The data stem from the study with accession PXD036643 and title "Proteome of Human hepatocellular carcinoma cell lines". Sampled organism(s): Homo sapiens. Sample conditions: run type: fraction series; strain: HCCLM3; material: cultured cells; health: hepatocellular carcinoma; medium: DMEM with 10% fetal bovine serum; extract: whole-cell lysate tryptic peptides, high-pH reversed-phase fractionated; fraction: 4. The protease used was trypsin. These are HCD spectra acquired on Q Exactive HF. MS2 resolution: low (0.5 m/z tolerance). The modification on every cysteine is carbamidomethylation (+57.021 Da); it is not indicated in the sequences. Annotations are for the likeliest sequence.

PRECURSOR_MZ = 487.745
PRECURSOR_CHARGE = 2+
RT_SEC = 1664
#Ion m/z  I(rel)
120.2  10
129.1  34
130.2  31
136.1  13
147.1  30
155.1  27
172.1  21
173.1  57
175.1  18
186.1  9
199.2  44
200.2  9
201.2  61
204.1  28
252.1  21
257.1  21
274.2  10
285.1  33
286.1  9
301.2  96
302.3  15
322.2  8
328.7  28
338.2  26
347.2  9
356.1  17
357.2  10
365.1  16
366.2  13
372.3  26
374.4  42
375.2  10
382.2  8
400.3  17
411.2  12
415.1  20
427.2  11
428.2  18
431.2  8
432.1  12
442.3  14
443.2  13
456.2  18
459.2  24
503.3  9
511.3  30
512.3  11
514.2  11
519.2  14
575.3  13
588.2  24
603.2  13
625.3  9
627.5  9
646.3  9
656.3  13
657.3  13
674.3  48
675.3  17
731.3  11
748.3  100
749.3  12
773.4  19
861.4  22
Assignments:
ion	m/z
y1 +K	147.1
y2 +G	204.1
y3 +P	301.2
y4 +A	372.3
y5 +F	519.2
y8²⁺ +NFH	459.2
b2 +GN	172.1
b4 +FH	456.2
b5 +F	603.2
b6 +A	674.3
y1-H2O	129.1
y2-H2O	186.1
b2-NH3	155.1
b6-NH3	657.3
y6²⁺ or b6-H2O²⁺	328.7
y6 or b6-H2O	656.3
immonium F	120.2
b6 iso1	675.3
Putative peptide: GNFHFAPGK 0.99
Molecular formula: C46H63N13O11; Explained intensity: 34%; Protein match: Endoplasmic reticulum-Golgi intermediate compartment protein 3 (ERGIC3, Q9Y282); Position in protein: 212-220; Species: Homo sapiens; Peptide ends: one end was not made by the enzyme; Order taken from the database: F3-H4